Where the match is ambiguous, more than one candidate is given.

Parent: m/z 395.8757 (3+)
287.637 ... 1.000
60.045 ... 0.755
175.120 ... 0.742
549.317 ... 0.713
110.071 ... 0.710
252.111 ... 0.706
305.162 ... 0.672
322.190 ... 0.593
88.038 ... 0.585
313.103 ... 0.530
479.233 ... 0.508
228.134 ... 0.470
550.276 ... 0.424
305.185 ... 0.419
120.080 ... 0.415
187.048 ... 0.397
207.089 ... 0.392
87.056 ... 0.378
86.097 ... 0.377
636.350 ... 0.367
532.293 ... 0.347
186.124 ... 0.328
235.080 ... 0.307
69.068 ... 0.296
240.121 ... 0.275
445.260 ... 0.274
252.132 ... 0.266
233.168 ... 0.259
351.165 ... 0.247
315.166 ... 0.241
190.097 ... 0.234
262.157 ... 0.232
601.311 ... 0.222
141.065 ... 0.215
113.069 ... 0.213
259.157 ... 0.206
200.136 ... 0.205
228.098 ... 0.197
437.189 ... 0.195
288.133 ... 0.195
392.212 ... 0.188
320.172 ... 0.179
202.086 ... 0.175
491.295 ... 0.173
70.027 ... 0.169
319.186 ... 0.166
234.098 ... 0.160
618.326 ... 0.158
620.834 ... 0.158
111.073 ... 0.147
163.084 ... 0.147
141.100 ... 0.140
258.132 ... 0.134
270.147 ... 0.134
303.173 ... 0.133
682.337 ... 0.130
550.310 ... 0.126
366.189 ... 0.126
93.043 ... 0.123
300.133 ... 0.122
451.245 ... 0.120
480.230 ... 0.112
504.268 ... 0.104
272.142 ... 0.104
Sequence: HNINASNIFR (99%)
Chemical formula: C51H80N18O15
Calculated monoisotopic mass: 1184.6051 Da
Precursor mass error: +0.2 ppm
Bonds covered: 6 of 9
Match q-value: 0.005
Source protein: Carboxypeptidase regulatory-like domain-containing protein (SapgrDRAFT_1579, J1I3K0)
Marked peaks:
| m/z | ion |
|---|---|
| 60.045 | imm S |
| 175.120 | y(1) |
| 549.317 | y(4) |
| 110.071 | imm H |
| 252.111 | b(2) |
| 305.162 | y(2)-NH3 |
| 322.190 | y(2) |
| 479.233 | b(4) |
| 550.276 | b(5) |
| 120.080 | imm F |
| 87.056 | imm N |
| 86.097 | imm L/I |
| 636.350 | y(5) |
| 532.293 | y(4)-NH3 |
| 235.080 | b(2)-NH3 |
| 240.121 | b(4) 2+ |
| 315.166 | internal-SNI |
| 234.098 | b(2)-H2O |
| 451.245 | a(4) |

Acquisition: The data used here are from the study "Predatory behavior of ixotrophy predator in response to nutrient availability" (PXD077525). This sample is of Saprospira sp. CCB-QB6 origin. The study examines how the marine filamentous predatory bacterium Saprospira sp. CCB-QB6, which preys on Vibrio parahaemolyticus, adapts its secreted proteins to nutrient availability. Secretomes from axenic cultures grown under low-nutrient conditions (where predation occurs) and high-nutrient conditions (where it does not) were compared by shotgun proteomics, with three replicates each. Recorded for this sample: strain: CCB-QB6; material: culture supernatant (secreted proteins); medium: low-nutrient; time: 9 h. Peptides were produced with trypsin as the protease. Run on 6550 iFunnel Q-TOF LC/MS, fragmented with CID.